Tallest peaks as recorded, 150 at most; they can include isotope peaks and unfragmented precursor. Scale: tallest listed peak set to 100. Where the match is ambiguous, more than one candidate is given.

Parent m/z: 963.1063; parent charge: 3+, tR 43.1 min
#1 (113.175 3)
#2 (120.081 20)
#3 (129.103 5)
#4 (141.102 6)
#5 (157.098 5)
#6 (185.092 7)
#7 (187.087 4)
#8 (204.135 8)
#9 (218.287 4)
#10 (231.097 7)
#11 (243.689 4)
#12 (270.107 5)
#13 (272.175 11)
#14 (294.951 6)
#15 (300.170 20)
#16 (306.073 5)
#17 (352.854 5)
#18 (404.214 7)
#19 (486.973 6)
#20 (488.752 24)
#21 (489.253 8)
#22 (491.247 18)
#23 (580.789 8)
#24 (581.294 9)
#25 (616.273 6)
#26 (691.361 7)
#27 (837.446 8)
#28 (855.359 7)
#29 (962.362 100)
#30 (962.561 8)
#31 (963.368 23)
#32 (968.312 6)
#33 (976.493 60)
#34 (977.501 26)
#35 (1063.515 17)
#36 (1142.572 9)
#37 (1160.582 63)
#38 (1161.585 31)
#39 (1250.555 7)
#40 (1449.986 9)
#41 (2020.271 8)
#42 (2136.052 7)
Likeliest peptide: LWTSASDQQMTEFSNPSPSTSISAEGK picked at isotope +1, probability 30%; else LWTSASDQ[Deamidated]QMTEFSNPSPSTSISAEGK, probability 20%; else LWTSASDQQ[Deamidated]MTEFSNPSPSTSISAEGK, probability 20%; else LWTSASDQQMTEFSN[Deamidated]PSPSTSISAEGK, probability 15%
Taxon: Homo sapiens
Ion assignments (first sequence): 1160.582 -> y12; 976.493 -> y10; 1161.585 -> y12+i; 977.501 -> y10+i; 488.752 -> y10²⁺; 300.170 -> b2; 120.081 -> Imm-F; 491.247 -> y5; 1063.515 -> y11; 272.175 -> a2; 1142.572 -> y12-H2O; 581.294 -> y12²⁺+i; 204.135 -> y2; 489.253 -> y10²⁺+i; 580.789 -> y12²⁺; 231.097 -> int. TE; 185.092 -> int. PS; 404.214 -> y4; 691.361 -> y7; 157.098 -> int. PS-CO; 129.103 -> y1-H2O

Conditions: Origin (species): Homo sapiens. Peptides were generated by digestion with trypsin. Fragmentation | HCD.